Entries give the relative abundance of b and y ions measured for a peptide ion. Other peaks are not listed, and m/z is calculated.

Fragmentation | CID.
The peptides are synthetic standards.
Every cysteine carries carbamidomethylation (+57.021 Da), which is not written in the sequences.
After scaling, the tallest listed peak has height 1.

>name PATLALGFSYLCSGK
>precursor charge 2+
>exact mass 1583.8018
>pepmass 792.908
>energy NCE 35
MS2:
270.145 ... 0.04 = b3
291.166 ... 0.04 = y3
383.229 ... 0.04 = b4
451.197 ... 0.11 = y4
454.266 ... 0.17 = b5
481.226 ... 0.01 = y8²⁺
564.281 ... 0.08 = y5
566.279 ... 0.01 = y10²⁺
567.350 ... 0.25 = b6
624.372 ... 0.08 = b7
658.339 ... 0.03 = y12²⁺
708.863 ... 0.03 = y13²⁺
727.344 ... 0.16 = y6
744.382 ... 0.02 = y14²⁺
771.440 ... 0.13 = b8
814.376 ... 0.30 = y7
858.472 ... 0.07 = b9
961.445 ... 0.30 = y8
1018.466 ... 1.00 = y9
1021.535 ... 0.03 = b10
1131.550 ... 0.42 = y10
1134.619 ... 0.05 = b11
1202.587 ... 0.23 = y11
1294.650 ... 0.05 = b12
1315.672 ... 0.04 = y12
1381.682 ... 0.02 = b13
1416.719 ... 0.05 = y13
1438.703 ... 0.03 = b14
1487.756 ... 0.01 = y14

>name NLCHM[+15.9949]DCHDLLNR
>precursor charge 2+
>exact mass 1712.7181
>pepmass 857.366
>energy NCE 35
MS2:
289.162 ... 0.05 = y2
384.212 ... 0.01 = y6²⁺
388.165 ... 0.13 = b3
394.147 ... 0.02 = b6²⁺
402.246 ... 0.17 = y3
464.227 ... 0.02 = y7²⁺
474.162 ... 0.02 = b7²⁺
515.330 ... 1.00 = y4
521.740 ... 0.01 = y8²⁺
525.224 ... 0.20 = b4
542.692 ... 0.02 = b8²⁺
595.258 ... 0.06 = y9²⁺
600.205 ... 0.03 = b9²⁺
630.357 ... 0.31 = y5
656.747 ... 0.02 = b10²⁺
663.788 ... 0.38 = y10²⁺
672.259 ... 0.17 = b5
713.289 ... 0.05 = b11²⁺
743.803 ... 0.91 = y11²⁺
767.416 ... 0.32 = y6
770.310 ... 0.18 = b12²⁺
787.286 ... 0.51 = b6
800.345 ... 0.35 = y12²⁺
927.447 ... 0.99 = y7
947.317 ... 0.09 = b7
1042.474 ... 0.44 = y8
1084.376 ... 0.12 = b8
1189.509 ... 0.32 = y9
1199.403 ... 0.72 = b9
1312.487 ... 0.14 = b10
1326.568 ... 0.21 = y10
1425.571 ... 0.16 = b11
1486.598 ... 0.10 = y11
1539.614 ... 0.10 = b12

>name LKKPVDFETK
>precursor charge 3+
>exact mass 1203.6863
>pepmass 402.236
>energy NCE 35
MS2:
147.113 ... 0.05 = y1
189.105 ... 0.01 = y3²⁺
234.171 ... 0.01 = b4²⁺
242.186 ... 0.12 = b2
248.160 ... 0.81 = y2
262.639 ... 0.09 = y4²⁺
283.705 ... 0.10 = b5²⁺
320.153 ... 0.01 = y5²⁺
341.218 ... 0.39 = b6²⁺
369.687 ... 0.01 = y6²⁺
370.281 ... 0.03 = b3
377.203 ... 0.06 = y3
414.753 ... 0.04 = b7²⁺
418.213 ... 0.08 = y7²⁺
467.334 ... 0.01 = b4
479.274 ... 1.00 = b8²⁺
482.261 ... 0.75 = y8²⁺
524.271 ... 0.37 = y4
529.798 ... 0.13 = b9²⁺
546.308 ... 0.55 = y9²⁺
566.402 ... 0.05 = b5
639.298 ... 0.29 = y5
681.429 ... 0.05 = b6
738.367 ... 0.02 = y6
828.498 ... 0.02 = b7
835.420 ... 0.24 = y7
957.540 ... 0.01 = b8
963.515 ... 0.03 = y8